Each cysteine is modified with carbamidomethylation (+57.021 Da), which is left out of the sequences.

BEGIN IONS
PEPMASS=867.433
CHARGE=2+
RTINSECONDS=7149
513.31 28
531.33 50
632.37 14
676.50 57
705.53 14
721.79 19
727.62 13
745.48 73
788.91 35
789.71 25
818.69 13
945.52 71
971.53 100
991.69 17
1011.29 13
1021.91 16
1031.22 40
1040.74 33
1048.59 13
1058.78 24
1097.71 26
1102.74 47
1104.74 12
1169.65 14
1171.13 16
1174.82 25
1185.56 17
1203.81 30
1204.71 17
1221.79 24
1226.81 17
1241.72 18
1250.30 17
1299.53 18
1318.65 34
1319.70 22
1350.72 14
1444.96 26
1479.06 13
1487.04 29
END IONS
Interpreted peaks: b8-H2O = 971.53 | y7 = 745.48 | y9 = 945.52 | b5 = 676.50 | y5 = 531.33 | b9 = 1102.74 | b11 = 1318.65 | b10 = 1203.81 | b4 = 513.31 | y11 = 1221.79 | y10 = 1058.78 | b11 13C = 1319.70 | b10 13C = 1204.71 | y6 = 632.37 | y12 = 1350.72 | y13 = 1479.06
Ranked matches:
1) [Formyl]-NIQEYLSILTDPDGK, probability 85%
Modifications: formylation on the N-terminus
Chemical formula: C76H120N18O28
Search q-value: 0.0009
From protein: Apolipoprotein B-100 (APOB, P04114)
Protein positions: 4447-4461
Observed mass: 1732.851 Da
Residues the ladder does not order: N1-I2, S7-I8, P12-K15

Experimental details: The sample was taken from Homo sapiens. Sample details: material: blood plasma, immunodepleted of 14 abundant proteins. The protein sample was treated with trypsin for digestion. Spectra were acquired by CID fragmentation; the instrument was LTQ Orbitrap Elite. Fragment masses are of low resolution, good to about 0.5 m/z.